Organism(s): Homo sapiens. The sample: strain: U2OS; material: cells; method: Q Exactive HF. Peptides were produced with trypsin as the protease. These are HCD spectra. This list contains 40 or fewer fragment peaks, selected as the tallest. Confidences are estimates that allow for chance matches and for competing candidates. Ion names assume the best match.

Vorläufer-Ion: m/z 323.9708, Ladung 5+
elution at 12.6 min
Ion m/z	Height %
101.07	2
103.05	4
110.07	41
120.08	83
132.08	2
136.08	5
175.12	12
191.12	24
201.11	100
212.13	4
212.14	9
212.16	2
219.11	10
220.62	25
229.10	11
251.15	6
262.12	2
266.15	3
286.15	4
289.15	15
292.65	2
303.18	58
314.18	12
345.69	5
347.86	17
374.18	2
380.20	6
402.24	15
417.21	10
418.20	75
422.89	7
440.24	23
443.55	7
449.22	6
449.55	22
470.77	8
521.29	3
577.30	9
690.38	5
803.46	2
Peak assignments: y1 at 175.12 | y2 at 303.18 | y3 at 440.24 | y3(2+) at 220.62 | y4 at 577.30 | y4(2+) at 289.15 | y5 at 690.38 | y5(2+) at 345.69 | y6 at 803.46 | y6(2+) at 402.24 | y7(2+) at 470.77 | y7(3+) at 314.18 | y8(2+) at 521.29 | y8(3+) at 347.86 | b2 at 219.11 | y2-NH3 at 286.15 | a2 at 191.12 | int. HL at 251.15 | int. FN at 262.12 | immonium Q at 101.07 | immonium H at 110.07 | immonium F at 120.08
Rank 1: AFNQNTHLIHHQR
Conf.: almost certain
Share of listed intensity explained: 58%
Cleavages seen: 9 of 12
Observed mass: 1614.818 Da
Order taken from the database: A1-F2, N3-N5